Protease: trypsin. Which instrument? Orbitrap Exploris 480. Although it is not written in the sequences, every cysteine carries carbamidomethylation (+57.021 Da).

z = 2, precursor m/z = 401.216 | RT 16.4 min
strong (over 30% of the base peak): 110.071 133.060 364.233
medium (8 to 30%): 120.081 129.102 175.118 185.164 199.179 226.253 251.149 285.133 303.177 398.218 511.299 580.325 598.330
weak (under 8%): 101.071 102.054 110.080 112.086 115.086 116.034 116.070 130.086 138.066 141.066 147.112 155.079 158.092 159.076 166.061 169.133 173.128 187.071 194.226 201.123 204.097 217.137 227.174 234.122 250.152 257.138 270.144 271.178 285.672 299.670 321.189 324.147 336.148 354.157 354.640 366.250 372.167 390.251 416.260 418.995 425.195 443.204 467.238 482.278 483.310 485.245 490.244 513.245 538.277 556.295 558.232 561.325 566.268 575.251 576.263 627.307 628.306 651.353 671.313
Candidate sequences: {"IIHFSAN": "highly likely"}
Formula: C37H56N10O10; Monoisotopic mass: 800.4181 Da; Bond coverage: 5 of 6; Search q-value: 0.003; Termini: one end was not made by the enzyme
Matched peaks: 133.060 y1 +N, 204.097 y2 +A, 575.251 y5 +HFS, 227.174 b2 +II, 364.233 b3 +H, 511.299 b4 +F, 598.330 b5 +S, 299.670 b5++, 116.034 y1-NH3, 187.071 y2-NH3, 558.232 y5-NH3, 671.313 y6-NH3, 580.325 b5-H2O, 651.353 b6-H2O, 199.179 a2, 141.066 int SA-H2O, 159.076 int SA, 251.149 int IH, 257.138 int HF-CO, 285.133 int HF, 372.167 int HFS, 398.218 int IHF, 443.204 int HFSA, 485.245 int IHFS, 110.071 imm(H), 120.081 imm(F)